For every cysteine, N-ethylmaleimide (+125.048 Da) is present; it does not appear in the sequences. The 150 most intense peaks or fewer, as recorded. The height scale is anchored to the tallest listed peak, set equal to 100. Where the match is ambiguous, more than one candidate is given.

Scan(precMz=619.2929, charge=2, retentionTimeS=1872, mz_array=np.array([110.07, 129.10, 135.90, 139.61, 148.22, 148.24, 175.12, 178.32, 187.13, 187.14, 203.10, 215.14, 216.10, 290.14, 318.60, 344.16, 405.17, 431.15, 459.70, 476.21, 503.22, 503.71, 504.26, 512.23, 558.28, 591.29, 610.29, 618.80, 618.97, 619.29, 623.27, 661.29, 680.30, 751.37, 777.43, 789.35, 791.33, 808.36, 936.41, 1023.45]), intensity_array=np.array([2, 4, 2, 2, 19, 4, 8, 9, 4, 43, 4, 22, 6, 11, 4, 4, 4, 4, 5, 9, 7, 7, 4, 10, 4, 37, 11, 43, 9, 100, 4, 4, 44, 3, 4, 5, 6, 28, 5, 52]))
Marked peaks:
175.12: y1
290.14: y2
405.17: y3
476.21: y4
623.27: y5
680.30: y6
808.36: y7
936.41: y8
1023.45: y9
512.23: y9 2+
215.14: b2
558.28: b5
791.33: y7-NH3
459.70: y8-H2O 2+
503.22: y9-H2O 2+
503.71: y9-NH3 2+
187.14: a2
610.29: prec-H2O 2+
619.29: prec 2+
216.10: internal SQ
344.16: internal SQQ
Hits:
1. TLSQQGFADDR [near certain]
PTMs: none | Formula: C51H80N16O20 | Precursor mass error: -1.8 ppm | Share of listed intensity explained: 70% | Bonds covered: 9 of 10 | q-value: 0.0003 | Residues the ladder does not order: T1-L2

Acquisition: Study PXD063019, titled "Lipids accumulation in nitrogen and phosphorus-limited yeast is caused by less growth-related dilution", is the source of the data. The study's record names Yarrowia lipolytica and Rhodotorula toruloides. Sample conditions: strain: IFO0880; material: cells; method: label-free data-dependent acquisition, Orbitrap Fusion Lumos. The protease here was trypsin. Fragmentation: HCD.